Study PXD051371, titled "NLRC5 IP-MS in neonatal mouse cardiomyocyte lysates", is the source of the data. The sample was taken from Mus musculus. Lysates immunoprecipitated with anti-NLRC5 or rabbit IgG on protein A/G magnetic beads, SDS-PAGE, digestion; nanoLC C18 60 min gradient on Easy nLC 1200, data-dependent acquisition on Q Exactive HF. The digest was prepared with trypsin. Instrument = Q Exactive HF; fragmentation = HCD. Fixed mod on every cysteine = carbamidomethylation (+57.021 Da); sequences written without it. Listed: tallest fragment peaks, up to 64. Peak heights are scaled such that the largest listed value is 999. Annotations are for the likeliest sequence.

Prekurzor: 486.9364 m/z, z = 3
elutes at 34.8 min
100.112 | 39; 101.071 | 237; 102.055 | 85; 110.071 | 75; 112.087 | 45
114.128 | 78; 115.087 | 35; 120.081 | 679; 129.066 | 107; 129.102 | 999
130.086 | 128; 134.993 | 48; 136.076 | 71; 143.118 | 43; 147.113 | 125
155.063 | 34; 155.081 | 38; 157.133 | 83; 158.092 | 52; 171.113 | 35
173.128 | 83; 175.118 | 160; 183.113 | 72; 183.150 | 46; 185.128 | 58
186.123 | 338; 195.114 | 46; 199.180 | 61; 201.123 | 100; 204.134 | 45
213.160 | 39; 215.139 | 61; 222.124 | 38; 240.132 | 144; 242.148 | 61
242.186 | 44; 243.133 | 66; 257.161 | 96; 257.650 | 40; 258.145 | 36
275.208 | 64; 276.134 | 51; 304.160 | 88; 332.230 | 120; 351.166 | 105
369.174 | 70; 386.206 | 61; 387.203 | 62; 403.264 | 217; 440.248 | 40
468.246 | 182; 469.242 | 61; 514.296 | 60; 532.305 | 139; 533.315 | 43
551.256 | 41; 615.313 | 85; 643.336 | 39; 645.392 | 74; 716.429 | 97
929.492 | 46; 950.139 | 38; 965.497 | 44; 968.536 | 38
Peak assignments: 147.113 is y1 +K | 275.208 is y2 +K | 332.230 is y3 +G | 403.264 is y4 +A | 532.305 is y5 +E | 645.392 is y6 +L | 716.429 is y7 +A | 240.132 is b2 +[Gln->pyro-Glu]-QK | 369.174 is b3 +E | 468.246 is b4 +V | 615.313 is b5 +F | 129.102 is y1-H2O | 130.086 is y1-NH3 | 514.296 is y5-H2O | 257.650 is y5-H2O++ | 258.145 is y5-NH3++ | 222.124 is b2-H2O | 351.166 is b3-H2O | 440.248 is a4 | 257.161 is internal-AGK | 101.071 is imm. Q | 102.055 is imm. E | 120.081 is imm. F
Candidate peptides:
#1 [Gln->pyro-Glu]-QKEVFQALEAGKK [confident, 99%]
Modifications: cyclisation to pyroglutamate on the N-terminus
Calculated monoisotopic mass: 1457.7878 Da
Precursor error: -0.3 ppm
Cleavages seen: 11 of 12
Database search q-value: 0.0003
Precursor neutral mass: 1457.787 Da
Residues the ladder does not order: Q1-K2